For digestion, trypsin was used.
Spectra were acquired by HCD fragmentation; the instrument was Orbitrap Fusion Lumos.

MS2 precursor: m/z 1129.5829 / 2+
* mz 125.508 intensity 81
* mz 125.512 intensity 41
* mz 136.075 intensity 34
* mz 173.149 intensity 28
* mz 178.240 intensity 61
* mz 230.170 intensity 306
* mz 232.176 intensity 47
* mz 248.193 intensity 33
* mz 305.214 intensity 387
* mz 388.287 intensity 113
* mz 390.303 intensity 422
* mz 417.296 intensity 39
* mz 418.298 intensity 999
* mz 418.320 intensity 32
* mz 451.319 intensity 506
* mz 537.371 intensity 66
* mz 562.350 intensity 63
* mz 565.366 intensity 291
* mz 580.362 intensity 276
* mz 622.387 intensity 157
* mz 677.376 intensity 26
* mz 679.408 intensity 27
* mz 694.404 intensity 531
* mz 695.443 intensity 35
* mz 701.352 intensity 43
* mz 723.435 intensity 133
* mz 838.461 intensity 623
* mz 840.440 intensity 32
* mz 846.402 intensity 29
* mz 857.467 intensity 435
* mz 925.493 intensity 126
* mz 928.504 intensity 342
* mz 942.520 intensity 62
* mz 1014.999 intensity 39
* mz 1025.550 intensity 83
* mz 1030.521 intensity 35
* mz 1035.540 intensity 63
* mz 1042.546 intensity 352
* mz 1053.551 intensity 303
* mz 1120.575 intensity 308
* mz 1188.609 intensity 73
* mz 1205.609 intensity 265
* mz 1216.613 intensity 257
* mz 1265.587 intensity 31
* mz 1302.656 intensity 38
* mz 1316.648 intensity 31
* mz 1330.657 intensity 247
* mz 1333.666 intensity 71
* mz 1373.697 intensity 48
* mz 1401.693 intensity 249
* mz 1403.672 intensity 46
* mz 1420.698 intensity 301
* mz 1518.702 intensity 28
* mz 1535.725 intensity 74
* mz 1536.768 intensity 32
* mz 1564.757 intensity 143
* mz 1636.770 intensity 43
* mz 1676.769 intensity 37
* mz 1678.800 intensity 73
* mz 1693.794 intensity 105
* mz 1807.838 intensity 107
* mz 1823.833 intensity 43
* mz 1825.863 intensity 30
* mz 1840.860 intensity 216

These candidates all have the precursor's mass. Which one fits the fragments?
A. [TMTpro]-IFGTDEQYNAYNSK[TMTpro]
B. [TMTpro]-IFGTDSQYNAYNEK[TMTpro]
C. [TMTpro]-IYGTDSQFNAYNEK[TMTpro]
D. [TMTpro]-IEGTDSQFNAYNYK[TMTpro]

B, sequence [TMTpro]-IFGTDSQYNAYNEK[TMTpro]. Ion types: b and y; matched: 12 for A, 26 for B, 14 for C and 5 for D.

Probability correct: 99%
Annotation:
mz,ion
136.075,imm(Y)
305.214,intact tag
390.303,a1+
418.298,b1+
451.319,y1+
537.371,a2+
562.350,y2-H2O+
565.366,b2+
580.362,y2+
622.387,b3+
677.376,y3-NH3+
694.404,y3+
695.443,a4+
723.435,b4+
838.461,b5+
840.440,y4-NH3+
857.467,y4+
925.493,b6+
928.504,y5+
1025.550,a7+
1035.540,b7-H2O+
1042.546,y6+
1053.551,b7+
1120.575,prec-H2O++
1205.609,y7+
1216.613,b8+
1302.656,a9+
1316.648,y8-NH3+
1330.657,b9+
1333.666,y8+
1373.697,a10+
1401.693,b10+
1403.672,y9-NH3+
1420.698,y9+
1518.702,y10-NH3+
1535.725,y10+
1536.768,a11+
1564.757,b11+
1636.770,y11+
1676.769,y12-NH3+
1678.800,b12+
1693.794,y12+
1807.838,b13+
1823.833,y13-NH3+
1840.860,y13+